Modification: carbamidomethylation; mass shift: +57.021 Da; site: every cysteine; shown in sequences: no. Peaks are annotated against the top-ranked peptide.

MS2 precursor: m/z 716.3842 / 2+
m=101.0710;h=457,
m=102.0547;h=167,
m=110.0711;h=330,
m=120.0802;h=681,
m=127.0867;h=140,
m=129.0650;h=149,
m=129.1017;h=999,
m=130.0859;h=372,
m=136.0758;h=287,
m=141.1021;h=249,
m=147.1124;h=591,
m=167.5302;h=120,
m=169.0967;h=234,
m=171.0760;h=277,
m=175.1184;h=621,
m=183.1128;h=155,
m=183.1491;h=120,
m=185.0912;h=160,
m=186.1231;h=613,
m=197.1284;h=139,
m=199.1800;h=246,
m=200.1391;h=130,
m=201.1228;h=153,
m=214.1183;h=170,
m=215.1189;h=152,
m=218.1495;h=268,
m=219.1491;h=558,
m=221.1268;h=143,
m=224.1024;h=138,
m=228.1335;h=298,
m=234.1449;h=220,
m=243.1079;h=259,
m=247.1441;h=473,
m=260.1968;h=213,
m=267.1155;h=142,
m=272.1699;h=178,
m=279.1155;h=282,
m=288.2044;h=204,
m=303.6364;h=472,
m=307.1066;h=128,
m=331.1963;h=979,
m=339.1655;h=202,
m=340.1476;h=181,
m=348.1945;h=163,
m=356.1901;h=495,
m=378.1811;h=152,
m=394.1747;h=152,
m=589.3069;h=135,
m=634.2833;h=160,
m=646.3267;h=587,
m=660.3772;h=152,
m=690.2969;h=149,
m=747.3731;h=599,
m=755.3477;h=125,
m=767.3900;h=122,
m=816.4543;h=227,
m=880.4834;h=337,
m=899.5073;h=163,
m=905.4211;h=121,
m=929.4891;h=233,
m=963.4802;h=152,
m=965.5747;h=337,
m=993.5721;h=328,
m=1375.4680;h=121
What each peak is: y1-H2O at 129.1017; y1 at 147.1124; b3 at 356.1901; imm(Q) at 101.0710; y1-NH3 at 130.0859; b2 at 228.1335; y2 at 218.1495; y9 at 816.4543; b3-NH3 at 339.1655; y2-NH3 at 201.1228; y10 at 963.4802; a2 at 200.1391
ID: LNQIM[+15.9949]VGTGNGLAK - 99%
Precursor error: -0.9 ppm | Share of listed intensity explained: 24% | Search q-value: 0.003 | Species: Homo sapiens | Precursor neutral mass: 1430.754 Da

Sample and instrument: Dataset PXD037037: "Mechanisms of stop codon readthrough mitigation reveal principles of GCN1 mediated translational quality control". The study covers Caenorhabditis elegans and Homo sapiens. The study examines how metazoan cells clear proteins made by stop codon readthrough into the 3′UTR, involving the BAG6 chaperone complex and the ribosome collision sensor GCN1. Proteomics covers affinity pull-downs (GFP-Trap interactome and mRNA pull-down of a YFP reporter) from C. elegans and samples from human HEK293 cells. For digestion, trypsin was used. Instrument: Q Exactive HF, HCD.